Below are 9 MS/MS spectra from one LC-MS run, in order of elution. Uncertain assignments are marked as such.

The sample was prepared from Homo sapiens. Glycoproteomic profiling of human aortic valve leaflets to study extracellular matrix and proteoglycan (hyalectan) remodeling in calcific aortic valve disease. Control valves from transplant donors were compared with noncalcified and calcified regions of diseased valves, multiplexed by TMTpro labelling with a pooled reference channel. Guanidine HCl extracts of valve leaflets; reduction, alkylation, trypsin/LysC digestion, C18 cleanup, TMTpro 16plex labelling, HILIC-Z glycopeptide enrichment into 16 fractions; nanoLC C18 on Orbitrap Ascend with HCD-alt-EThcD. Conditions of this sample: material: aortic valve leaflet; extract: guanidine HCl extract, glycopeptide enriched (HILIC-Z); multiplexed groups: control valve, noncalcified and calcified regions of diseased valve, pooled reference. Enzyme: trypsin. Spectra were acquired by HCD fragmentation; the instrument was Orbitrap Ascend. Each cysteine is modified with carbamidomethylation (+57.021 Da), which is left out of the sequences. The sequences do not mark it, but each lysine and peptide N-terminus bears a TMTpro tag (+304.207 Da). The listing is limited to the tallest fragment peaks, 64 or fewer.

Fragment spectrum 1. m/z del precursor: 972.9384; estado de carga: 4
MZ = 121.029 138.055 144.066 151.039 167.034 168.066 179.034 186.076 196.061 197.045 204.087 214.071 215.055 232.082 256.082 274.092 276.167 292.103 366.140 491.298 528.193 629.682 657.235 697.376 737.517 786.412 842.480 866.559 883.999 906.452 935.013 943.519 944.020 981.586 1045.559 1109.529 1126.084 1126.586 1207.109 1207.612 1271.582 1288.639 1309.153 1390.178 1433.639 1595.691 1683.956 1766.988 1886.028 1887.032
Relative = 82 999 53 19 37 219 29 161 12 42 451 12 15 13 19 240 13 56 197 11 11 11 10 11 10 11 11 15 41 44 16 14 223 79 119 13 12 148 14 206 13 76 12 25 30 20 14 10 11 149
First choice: KEDALN(HexNAc4Hex5NeuAc2)ETR - highly likely, 90%
PTMs: an N-glycan of composition HexNAc4Hex5NeuAc2 on N6
Formula: C143[13C]14H260N22[15N]4O85
Monoisotopic mass: 3887.7173 Da
Share of listed intensity explained: 86%
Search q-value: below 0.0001
Source protein: Clusterin (CLU, P10909)
Protein positions: 81-89
Taxon: Homo sapiens
Interpreted peaks: 276.167 -> y2 +TR, 737.517 -> b1 +K, 866.559 -> b2 +E, 981.586 -> b3 +D, 491.298 -> b3^2, 138.055 -> ox HexNAc fragment, 144.066 -> ox HexNAc fragment, 168.066 -> ox HexNAc-2H2O, 186.076 -> ox HexNAc-H2O, 204.087 -> ox HexNAc, 274.092 -> ox NeuAc-H2O, 292.103 -> ox NeuAc, 366.140 -> ox HexHexNAc, 528.193 -> ox Hex2HexNAc, 629.682 -> Y1^3, 657.235 -> ox HexHexNAcNeuAc, 697.376 -> Y2^3, 842.480 -> Y0^2, 944.020 -> Y1^2, 1045.559 -> Y2^2, 1126.586 -> Y3^2, 1207.612 -> Y4^2, 1288.639 -> Y5^2, 1683.956 -> Y0, 1887.032 -> Y1

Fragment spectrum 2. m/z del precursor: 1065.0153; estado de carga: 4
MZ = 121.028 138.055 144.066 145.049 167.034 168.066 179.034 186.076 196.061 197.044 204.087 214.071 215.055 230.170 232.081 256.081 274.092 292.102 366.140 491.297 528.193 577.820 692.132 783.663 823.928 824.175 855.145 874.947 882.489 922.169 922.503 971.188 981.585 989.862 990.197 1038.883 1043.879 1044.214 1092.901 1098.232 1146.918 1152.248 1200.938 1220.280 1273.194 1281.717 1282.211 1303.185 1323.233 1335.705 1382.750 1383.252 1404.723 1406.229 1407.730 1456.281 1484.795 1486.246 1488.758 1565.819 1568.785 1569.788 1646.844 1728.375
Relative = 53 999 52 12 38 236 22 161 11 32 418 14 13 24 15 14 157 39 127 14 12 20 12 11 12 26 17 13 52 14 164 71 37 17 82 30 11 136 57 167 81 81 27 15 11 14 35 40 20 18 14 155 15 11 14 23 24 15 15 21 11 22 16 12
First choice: no peptide assigned

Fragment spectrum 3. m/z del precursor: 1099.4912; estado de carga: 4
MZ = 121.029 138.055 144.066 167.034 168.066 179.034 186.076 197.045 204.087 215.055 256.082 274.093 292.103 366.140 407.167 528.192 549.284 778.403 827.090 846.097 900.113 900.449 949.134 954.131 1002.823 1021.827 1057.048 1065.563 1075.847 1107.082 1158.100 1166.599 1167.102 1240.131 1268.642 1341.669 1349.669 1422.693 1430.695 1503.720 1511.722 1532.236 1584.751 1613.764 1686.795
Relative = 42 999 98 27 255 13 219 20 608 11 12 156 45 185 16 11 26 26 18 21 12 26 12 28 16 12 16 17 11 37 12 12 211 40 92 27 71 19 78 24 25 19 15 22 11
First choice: unknown

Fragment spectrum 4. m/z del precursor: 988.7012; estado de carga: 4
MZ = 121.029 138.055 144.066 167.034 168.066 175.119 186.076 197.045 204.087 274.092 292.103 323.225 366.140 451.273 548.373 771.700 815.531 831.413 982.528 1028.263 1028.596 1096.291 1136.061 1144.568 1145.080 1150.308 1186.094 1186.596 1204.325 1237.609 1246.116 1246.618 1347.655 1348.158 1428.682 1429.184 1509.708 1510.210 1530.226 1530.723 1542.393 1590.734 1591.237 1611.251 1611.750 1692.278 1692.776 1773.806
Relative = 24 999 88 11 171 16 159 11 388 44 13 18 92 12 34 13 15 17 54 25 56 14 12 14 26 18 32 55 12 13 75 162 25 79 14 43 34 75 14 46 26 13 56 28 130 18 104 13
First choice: no confident match

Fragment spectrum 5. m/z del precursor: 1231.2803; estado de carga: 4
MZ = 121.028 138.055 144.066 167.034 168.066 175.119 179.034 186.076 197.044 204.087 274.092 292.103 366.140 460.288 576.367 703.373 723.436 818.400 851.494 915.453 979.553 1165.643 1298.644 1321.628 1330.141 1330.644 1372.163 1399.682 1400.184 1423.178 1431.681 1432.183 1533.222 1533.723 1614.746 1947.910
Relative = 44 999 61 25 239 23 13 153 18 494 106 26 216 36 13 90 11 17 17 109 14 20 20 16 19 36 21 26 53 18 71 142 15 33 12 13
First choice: GLTFQQNASSM(ox)CVPDQDTAIR plus an N-glycan near 2263 Da; its composition is open - highly likely, 90%
Interpreted peaks: 175.119 -> y1 +R, 460.288 -> y4 +TAI, 703.373 -> y6 +QD, 818.400 -> y7 +D, 915.453 -> y8 +P, 576.367 -> b3 +GLT, 723.436 -> b4 +F, 851.494 -> b5 +Q, 979.553 -> b6 +Q, 138.055 -> ox HexNAc fragment, 144.066 -> ox HexNAc fragment, 168.066 -> ox HexNAc-2H2O, 186.076 -> ox HexNAc-H2O, 204.087 -> ox HexNAc, 274.092 -> ox NeuAc-H2O, 292.103 -> ox NeuAc, 366.140 -> ox HexHexNAc, 1330.141 -> Y0^2, 1431.681 -> Y1^2, 1533.222 -> Y2^2, 1330.644 -> Y0^2 isotope, 1432.183 -> Y1^2 isotope, 1533.723 -> Y2^2 isotope

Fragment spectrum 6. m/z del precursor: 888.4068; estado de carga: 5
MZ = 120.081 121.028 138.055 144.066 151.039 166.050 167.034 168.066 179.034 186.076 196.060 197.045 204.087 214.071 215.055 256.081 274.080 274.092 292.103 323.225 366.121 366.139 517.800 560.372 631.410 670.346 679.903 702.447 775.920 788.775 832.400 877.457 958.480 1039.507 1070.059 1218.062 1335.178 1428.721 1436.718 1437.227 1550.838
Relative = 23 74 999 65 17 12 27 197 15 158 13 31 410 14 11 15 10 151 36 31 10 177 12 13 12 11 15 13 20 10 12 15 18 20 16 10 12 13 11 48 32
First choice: none found

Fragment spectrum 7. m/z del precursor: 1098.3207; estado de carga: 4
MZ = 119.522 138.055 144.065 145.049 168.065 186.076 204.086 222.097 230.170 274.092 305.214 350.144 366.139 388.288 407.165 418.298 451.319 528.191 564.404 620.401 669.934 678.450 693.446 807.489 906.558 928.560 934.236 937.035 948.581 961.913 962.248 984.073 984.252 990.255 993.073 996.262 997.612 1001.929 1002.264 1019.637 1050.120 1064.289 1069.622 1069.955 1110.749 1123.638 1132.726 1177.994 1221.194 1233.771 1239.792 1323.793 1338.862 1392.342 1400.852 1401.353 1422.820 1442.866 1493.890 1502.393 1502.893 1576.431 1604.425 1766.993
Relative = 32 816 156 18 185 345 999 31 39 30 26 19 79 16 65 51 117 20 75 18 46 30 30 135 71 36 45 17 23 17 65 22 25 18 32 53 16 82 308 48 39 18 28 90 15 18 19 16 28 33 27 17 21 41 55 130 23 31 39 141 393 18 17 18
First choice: IFLKEVNDTLLVNELK plus an N-glycan near 1590 Da; its composition is open - highly likely, 90%
Interpreted peaks: 451.319 -> y1 +K, 564.404 -> y2 +L, 693.446 -> y3 +E, 807.489 -> y4 +N, 906.558 -> y5 +V, 1019.637 -> y6 +L, 1132.726 -> y7 +L, 1233.771 -> y8 +T, 418.298 -> b1 +I, 678.450 -> b3 +FL, 1110.749 -> b4 +K, 1239.792 -> b5 +E, 620.401 -> b5^2, 1338.862 -> b6 +V, 669.934 -> b6^2, 997.612 -> b12^2, 138.055 -> ox HexNAc fragment, 144.065 -> ox HexNAc fragment, 168.065 -> ox HexNAc-2H2O, 186.076 -> ox HexNAc-H2O, 204.086 -> ox HexNAc, 274.092 -> ox NeuAc-H2O, 366.139 -> ox HexHexNAc, 528.191 -> ox Hex2HexNAc, 934.236 -> Y0^3, 1001.929 -> Y1^3, 1069.622 -> Y2^3, 1123.638 -> Y3^3, 1400.852 -> Y0^2, 1502.393 -> Y1^2, 305.214 -> cleaved tag, 1069.955 -> Y2^3 isotope, 1401.353 -> Y0^2 isotope, 1502.893 -> Y1^2 isotope

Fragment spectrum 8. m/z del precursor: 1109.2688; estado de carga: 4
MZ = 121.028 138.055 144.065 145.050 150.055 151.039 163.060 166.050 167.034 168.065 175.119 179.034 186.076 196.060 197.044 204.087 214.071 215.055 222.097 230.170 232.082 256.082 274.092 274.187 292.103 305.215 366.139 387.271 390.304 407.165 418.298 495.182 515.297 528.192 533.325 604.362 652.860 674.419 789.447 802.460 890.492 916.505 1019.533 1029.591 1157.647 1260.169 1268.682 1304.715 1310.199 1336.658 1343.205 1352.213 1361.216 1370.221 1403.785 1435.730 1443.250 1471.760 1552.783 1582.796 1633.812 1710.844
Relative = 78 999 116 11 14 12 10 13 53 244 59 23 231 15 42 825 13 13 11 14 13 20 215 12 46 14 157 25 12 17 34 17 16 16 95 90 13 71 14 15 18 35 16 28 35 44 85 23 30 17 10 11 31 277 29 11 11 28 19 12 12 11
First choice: LDAPTNLQFVN(HexNAc4Hex4Fuc1NeuAc1)ETDSTVLVR - highly likely, 90%
PTMs: an N-glycan of composition HexNAc4Hex4Fuc1NeuAc1 on N11
Formula: C178[13C]7H302N32[15N]2O89
Monoisotopic mass: 4433.0326 Da
Share of listed intensity explained: 87%
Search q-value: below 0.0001
Source protein: Fibronectin (FN1, P02751)
Protein positions: 997-1016
Taxon: Homo sapiens
Interpreted peaks: 175.119 -> y1 +R, 274.187 -> y2 +V, 387.271 -> y3 +L, 674.419 -> y6 +STV, 789.447 -> y7 +D, 890.492 -> y8 +T, 1019.533 -> y9 +E, 418.298 -> b1 +L, 533.325 -> b2 +D, 604.362 -> b3 +A, 802.460 -> b5 +PT, 916.505 -> b6 +N, 1029.591 -> b7 +L, 1157.647 -> b8 +Q, 1304.715 -> b9 +F, 1403.785 -> b10 +V, 390.304 -> a1, 138.055 -> ox HexNAc fragment, 144.065 -> ox HexNAc fragment, 168.065 -> ox HexNAc-2H2O, 186.076 -> ox HexNAc-H2O, 204.087 -> ox HexNAc, 274.092 -> ox NeuAc-H2O, 292.103 -> ox NeuAc, 366.139 -> ox HexHexNAc, 528.192 -> ox Hex2HexNAc, 1268.682 -> Y0^2, 1370.221 -> Y1^2, 1443.250 -> Y1+Fuc^2, 1471.760 -> Y2^2, 1552.783 -> Y3^2, 1633.812 -> Y4^2, 305.215 -> cleaved tag

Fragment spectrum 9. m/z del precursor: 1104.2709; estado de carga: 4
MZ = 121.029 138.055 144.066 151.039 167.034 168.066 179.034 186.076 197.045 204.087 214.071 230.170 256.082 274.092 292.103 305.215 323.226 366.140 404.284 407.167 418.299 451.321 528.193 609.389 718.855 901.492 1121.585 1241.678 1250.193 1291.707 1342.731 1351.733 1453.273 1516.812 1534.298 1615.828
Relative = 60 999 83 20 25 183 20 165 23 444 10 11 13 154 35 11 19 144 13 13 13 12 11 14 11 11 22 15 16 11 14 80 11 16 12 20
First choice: not identified